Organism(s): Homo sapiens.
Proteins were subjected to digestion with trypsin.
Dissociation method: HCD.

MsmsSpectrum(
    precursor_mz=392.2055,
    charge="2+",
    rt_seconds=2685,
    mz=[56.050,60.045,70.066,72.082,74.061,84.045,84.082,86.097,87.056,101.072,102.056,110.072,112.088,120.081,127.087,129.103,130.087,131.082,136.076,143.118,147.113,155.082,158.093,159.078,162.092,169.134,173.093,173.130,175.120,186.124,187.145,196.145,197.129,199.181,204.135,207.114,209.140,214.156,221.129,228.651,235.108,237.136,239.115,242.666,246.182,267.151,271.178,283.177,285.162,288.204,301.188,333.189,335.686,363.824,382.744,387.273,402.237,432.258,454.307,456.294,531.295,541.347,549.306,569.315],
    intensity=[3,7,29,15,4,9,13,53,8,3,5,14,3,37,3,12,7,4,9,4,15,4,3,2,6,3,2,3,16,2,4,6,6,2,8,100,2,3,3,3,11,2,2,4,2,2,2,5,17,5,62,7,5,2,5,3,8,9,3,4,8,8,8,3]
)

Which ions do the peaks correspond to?
y1 at 147.113, y2 at 204.135, y3 at 301.188, y4 at 402.237, y5 at 549.306, b2 at 235.108, y1-H2O at 129.103, y1-NH3 at 130.087, y2-H2O at 186.124, y3-H2O at 283.177, y5-H2O at 531.295, a1 at 60.045, a2 at 207.114, int(PG-CO) at 127.087, int(PG) at 155.082, Imm-P at 70.066, Imm-T at 74.061, Imm-K-NH3 at 84.082, Imm-F at 120.081

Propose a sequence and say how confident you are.
SFFTPGK
ID confidence: 98%

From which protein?
Sister chromatid cohesion protein PDS5 homolog B (PDS5B, Q9NTI5), residues 1118 to 1124.

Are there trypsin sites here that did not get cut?
Zero.